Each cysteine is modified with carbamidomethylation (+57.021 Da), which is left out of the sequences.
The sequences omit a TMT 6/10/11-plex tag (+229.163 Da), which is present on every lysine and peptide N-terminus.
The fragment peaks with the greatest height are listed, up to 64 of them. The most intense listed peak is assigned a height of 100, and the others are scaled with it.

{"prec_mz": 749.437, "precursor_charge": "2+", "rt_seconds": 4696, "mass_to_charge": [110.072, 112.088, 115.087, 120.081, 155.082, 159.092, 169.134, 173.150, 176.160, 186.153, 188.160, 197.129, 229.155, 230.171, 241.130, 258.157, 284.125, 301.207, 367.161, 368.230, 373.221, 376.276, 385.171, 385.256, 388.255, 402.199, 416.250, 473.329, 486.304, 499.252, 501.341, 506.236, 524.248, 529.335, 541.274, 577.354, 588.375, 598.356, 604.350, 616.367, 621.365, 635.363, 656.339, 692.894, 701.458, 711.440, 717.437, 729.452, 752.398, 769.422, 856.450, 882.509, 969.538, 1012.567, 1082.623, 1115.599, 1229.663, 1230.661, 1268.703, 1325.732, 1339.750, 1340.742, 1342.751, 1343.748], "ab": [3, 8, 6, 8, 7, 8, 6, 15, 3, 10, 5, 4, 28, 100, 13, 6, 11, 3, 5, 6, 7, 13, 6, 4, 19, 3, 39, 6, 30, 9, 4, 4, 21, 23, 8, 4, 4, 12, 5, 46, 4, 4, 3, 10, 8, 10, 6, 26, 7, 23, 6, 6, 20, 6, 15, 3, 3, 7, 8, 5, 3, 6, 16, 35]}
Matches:
- WLSLPGETRPL: 99%
PTMs: only the fixed ones
Elemental formula: C67[13C]4H113N16[15N]O18
Intensity explained: 65%
Backbone bonds with an ion: 7 of 10
Protein: Beta-galactosidase (lacZ, P00722)
Residues: 524-534
Observed mass: 1496.859 Da
Peptide ends: one end was not made by the enzyme
Order taken from the database: P5-E7, P10-L11
Peak assignments: 112.088 = immonium R-NH3, 155.082 = internal-PG, 159.092 = immonium W, 229.155 = y2, 230.171 = cleaved tag, 258.157 = internal-TR, 284.125 = internal-PGE, 368.230 = y3-NH3, 385.171 = internal-PGET, 385.256 = y3, 388.255 = a1, 416.250 = b1, 486.304 = y4, 501.341 = a2, 529.335 = b2, 541.274 = internal-PGETR, 588.375 = a3, 598.356 = b3-H2O, 616.367 = b3, 635.363 = b9++, 701.458 = a4, 711.440 = b4-H2O, 729.452 = b4, 752.398 = y7-NH3, 769.422 = y7, 882.509 = y8, 969.538 = y9, 1012.567 = b7, 1082.623 = y10

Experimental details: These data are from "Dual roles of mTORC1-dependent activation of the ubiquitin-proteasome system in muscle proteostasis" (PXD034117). Material from Mus musculus was analysed. Conditions of this sample: material: skeletal muscle. Digestion was done with trypsin. Data acquired on Q Exactive HF.